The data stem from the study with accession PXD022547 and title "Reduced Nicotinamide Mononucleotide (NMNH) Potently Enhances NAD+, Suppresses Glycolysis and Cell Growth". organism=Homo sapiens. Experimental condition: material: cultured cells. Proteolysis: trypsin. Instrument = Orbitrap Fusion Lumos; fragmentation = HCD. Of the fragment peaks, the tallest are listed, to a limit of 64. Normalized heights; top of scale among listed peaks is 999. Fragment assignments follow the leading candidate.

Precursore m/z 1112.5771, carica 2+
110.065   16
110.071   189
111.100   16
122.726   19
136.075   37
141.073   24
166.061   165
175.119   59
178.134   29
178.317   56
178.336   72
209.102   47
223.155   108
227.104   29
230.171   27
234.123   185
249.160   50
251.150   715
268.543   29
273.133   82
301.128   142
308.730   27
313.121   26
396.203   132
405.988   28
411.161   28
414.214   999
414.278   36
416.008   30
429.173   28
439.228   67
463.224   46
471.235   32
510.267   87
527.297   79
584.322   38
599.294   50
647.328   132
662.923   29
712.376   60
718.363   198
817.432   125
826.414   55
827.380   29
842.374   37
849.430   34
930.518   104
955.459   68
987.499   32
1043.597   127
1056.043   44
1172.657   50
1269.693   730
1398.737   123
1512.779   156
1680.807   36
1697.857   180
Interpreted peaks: b_3 = 414.214; y_11 = 1269.693; b_2 = 251.150; y_6 = 718.363; imm. H = 110.071; y_15 = 1697.857; y_13 = 1512.779; int(HY) = 301.128; b_3-H2O = 396.203; y_5 = 647.328; y_9 = 1043.597; y_7 = 817.432; y_12 = 1398.737; a_2 = 223.155; y_8 = 930.518; y_4 = 510.267; int(HY-CO) = 273.133; b_4 = 527.297; b_8 = 955.459; y_3 = 439.228; b_6 = 712.376; y_1 = 175.119; b_7 = 826.414; int(AH) = 209.102; y_18++ = 1056.043; b_5 = 584.322; imm. Y = 136.075; y_15++ = 849.430; y_17++ = 987.499; int(HYIG) = 471.235; int(EP) = 227.104; int(GQNE) = 429.173
Putative IDs:
#1 IHYIGQNEPELLVAHAYTR (0.99)
Modified residues: none
Formula: C101H154N28O29
Intensity explained: 82%
Cleavages seen: 16 of 18
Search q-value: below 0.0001
Protein: Heme oxygenase 2 (HMOX2, P30519)
Location: 138-156
Organism: Homo sapiens
Precursor neutral mass: 2223.140 Da
Order not shown by the fragments: P9-E10, Y17-T18